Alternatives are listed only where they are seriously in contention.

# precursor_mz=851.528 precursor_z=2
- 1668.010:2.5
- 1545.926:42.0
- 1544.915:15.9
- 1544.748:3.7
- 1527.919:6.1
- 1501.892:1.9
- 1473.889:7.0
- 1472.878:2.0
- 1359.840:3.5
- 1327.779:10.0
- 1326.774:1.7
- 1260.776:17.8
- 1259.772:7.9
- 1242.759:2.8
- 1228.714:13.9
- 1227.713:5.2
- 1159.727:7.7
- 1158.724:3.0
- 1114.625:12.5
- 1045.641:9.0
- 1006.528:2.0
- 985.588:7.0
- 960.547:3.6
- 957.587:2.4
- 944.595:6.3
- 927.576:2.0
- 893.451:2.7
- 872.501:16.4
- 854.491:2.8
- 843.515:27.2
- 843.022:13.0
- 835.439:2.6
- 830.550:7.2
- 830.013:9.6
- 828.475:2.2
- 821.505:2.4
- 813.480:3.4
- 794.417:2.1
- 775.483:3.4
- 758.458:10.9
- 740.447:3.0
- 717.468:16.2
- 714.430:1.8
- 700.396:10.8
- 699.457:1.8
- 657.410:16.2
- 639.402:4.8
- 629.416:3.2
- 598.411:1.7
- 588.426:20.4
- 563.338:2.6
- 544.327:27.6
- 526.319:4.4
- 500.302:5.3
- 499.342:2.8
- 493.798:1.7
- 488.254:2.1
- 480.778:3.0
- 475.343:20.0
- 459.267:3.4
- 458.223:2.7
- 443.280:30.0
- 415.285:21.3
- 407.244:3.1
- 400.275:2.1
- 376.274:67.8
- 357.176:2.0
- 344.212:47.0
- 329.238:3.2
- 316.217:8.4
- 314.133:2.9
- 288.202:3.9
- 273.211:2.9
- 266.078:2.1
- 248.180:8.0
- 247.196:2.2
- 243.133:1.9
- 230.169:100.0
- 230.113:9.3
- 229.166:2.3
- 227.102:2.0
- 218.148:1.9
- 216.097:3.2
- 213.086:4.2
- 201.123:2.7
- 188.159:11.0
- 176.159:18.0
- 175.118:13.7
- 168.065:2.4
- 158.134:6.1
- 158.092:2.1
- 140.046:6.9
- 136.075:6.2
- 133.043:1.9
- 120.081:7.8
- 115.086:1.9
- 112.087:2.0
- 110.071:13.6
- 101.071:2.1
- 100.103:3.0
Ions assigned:
376.274 y1
475.343 y2
588.426 y3
717.468 y4
830.550 y5
944.595 y6
1045.641 y7
1158.724 y8
1259.772 y9
344.212 b1
443.280 b2
544.327 b3
657.410 b4
758.458 b5
872.501 b6
985.588 b7
1114.625 b8
1227.713 b9
1326.774 b10
699.457 y4-H2O
927.576 y6-NH3
526.319 b3-H2O
639.402 b4-H2O
740.447 b5-H2O
854.491 b6-H2O
316.217 a1
415.285 a2
629.416 a4
957.587 a7
201.123 int. VT
216.097 int. TN
243.133 int. IE
357.176 int. NIE
458.223 int. TNIE
230.169 tag ion
First choice: (+229.16)-NVTLTNIELVK(+229.16)
Confidence: 99%
Theoretical neutral mass: 1701.0442 Da
Matched intensity: 56%
Bond coverage: 10 of 10
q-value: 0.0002
Protein's organism: Nematostella vectensis
Neutral mass: 1701.041 Da
Order not shown by the fragments: none

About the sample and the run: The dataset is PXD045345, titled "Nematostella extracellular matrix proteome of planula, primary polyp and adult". Origin (species): Nematostella vectensis. Sample conditions: material: decellularized mesoglea (extracellular matrix). The protease here was trypsin. What were the spectra measured on? Q Exactive.